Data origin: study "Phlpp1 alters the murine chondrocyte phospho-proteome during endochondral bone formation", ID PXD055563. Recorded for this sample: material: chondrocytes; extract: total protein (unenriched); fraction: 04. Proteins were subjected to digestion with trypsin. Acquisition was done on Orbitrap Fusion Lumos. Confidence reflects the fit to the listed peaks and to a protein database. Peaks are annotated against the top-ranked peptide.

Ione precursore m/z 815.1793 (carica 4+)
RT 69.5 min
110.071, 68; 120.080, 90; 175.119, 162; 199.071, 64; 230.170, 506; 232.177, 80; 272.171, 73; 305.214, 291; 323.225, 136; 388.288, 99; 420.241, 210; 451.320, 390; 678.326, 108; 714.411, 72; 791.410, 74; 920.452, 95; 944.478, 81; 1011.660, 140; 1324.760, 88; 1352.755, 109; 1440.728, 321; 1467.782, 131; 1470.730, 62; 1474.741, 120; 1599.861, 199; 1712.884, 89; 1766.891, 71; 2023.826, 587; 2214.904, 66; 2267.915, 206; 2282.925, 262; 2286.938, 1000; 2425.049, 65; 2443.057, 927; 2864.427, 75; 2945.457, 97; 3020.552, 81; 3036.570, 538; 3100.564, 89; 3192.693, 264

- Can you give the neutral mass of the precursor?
  3256.688 Da, i.e. (m/z − 1.00728) × 4.

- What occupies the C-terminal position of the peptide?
  The residue is lysine (K).

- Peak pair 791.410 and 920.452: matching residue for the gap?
  The peaks are 129.042 apart, matching glutamate (E) with residue mass 129.043.

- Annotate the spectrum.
  451.320 y1 +K(tmtpro)
714.411 y6 2+
420.241 b1 +(tmtpro)-D
678.326 b3 +EE
791.410 b4 +L
920.452 b5 +E
1352.755 b6 +K(tmtpro)
1467.782 b7 +D
944.478 y10-H2O 2+
1766.891 b10-CH4SO
1324.760 a6
305.214 cleaved tag

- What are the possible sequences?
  {"(tmtpro)-DEELEK(tmtpro)DTM(ox)DNWDEK(tmtpro)K(tmtpro)": "high, 99%"}

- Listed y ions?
  y1 and y6.

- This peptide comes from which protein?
  Zinc finger CCCH domain-containing protein 15 (Zc3h15, Q3TIV5), residues 142 to 157.

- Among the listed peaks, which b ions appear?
  b1, b3, b4, b5, b6 and b7.

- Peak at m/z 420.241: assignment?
  m/z 420.241, ion b1, the first residue (D), charge 1+.